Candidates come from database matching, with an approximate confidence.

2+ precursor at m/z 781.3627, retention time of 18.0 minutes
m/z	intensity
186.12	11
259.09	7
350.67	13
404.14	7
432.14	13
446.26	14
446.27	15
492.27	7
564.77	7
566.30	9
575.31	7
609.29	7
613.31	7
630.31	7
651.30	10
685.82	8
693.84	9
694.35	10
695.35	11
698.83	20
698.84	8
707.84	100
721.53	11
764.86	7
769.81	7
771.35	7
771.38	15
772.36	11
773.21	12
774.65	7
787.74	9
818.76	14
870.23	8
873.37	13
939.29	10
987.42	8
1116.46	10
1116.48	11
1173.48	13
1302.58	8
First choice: (+42.01)-MEEVRGENEGKLE
Match probability: 0.99
Modified residues: acetylation on the N-terminus | Precursor error: +1.2 ppm | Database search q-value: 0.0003 | Residues whose order the peaks leave open: M1-E2, V4-E7
Interpreted peaks:
internal-GK	186.12
internal-EE	259.09
b3+	432.14
y4+	446.26
y5+	575.31
y11++	630.31
b11++	651.30
y12-H2O++	685.82
b12-H2O++	698.83
b12++	707.84
prec-H2O++	772.36
b7+	873.37
b8+	987.42
b9+	1116.46
b10+	1173.48

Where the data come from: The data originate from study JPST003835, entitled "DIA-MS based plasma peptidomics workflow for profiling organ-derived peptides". Origin (species): Mus musculus. The sample: material: hippocampus; extract: endogenous peptide extract. No protease digestion was performed before the peptides were measured. The mass spectrometer used for acquisition was timsTOF HT.